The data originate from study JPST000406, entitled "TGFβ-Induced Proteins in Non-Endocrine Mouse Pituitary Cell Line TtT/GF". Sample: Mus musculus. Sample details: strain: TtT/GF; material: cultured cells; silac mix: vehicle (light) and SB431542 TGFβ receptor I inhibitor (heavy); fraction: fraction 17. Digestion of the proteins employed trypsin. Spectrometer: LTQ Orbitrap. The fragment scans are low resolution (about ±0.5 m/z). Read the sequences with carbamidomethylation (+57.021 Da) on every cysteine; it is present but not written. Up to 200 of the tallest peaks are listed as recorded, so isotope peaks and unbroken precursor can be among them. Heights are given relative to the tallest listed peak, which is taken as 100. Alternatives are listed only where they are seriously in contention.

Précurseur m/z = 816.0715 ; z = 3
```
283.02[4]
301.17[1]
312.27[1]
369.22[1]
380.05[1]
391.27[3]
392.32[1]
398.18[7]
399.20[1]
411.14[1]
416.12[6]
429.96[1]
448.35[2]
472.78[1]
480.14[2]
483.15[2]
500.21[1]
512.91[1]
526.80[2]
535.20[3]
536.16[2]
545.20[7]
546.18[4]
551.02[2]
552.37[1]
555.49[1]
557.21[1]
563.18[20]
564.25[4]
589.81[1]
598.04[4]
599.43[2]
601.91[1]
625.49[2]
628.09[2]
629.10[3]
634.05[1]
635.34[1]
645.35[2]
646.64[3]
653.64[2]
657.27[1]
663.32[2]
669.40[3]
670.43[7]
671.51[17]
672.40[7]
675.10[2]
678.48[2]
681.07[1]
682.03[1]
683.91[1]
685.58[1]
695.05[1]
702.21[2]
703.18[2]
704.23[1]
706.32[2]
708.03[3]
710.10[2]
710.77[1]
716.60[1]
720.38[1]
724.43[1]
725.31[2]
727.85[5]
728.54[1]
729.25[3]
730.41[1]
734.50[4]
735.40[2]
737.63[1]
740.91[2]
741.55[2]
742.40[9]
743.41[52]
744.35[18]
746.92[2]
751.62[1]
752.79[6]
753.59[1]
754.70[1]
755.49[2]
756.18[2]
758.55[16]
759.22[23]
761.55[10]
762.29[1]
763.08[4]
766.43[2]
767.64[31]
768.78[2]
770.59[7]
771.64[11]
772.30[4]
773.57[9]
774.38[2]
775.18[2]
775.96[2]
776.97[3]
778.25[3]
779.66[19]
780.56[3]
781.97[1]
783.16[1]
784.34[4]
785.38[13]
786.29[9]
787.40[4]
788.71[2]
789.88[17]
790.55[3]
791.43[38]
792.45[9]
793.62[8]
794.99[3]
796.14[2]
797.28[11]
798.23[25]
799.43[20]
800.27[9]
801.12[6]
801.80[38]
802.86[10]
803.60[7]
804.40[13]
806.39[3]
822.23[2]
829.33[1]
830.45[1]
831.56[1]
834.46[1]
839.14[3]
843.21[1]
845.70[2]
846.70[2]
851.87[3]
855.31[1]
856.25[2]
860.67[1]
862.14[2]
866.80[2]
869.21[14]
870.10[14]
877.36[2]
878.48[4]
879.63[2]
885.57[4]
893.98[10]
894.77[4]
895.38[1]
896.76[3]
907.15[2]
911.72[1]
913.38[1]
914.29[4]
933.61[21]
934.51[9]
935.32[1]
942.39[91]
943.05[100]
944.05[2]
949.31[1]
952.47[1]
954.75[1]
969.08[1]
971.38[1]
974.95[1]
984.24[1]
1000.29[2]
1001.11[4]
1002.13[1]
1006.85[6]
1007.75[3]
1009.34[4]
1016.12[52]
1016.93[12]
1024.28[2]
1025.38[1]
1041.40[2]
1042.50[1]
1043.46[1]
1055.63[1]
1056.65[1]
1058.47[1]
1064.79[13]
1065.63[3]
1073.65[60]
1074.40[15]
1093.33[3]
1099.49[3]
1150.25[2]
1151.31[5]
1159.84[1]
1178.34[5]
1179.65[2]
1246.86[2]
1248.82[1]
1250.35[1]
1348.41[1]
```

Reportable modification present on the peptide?
No, there is none to report.

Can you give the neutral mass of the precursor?
2445.193 Da, the result of (m/z minus 1.00728) times 3.

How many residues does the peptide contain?
23 residues in total.

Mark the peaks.
942.39: y18^2
1073.65: y20^2
1016.12: y19^2
767.64: b15^2 or b22^3
933.61: y18-H2O^2
563.18: b5
758.55: b15-H2O^2
785.38: y7
797.28: y22^3
893.98: y17^2
398.18: b4-H2O
545.20: b5-H2O
416.12: b4
564.25: b5+i
599.43: b12^2
480.14: y4
399.20: b4-H2O+i

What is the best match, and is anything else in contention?
1) GDKDFPPAAAQVAHQKPHASMDK (99%)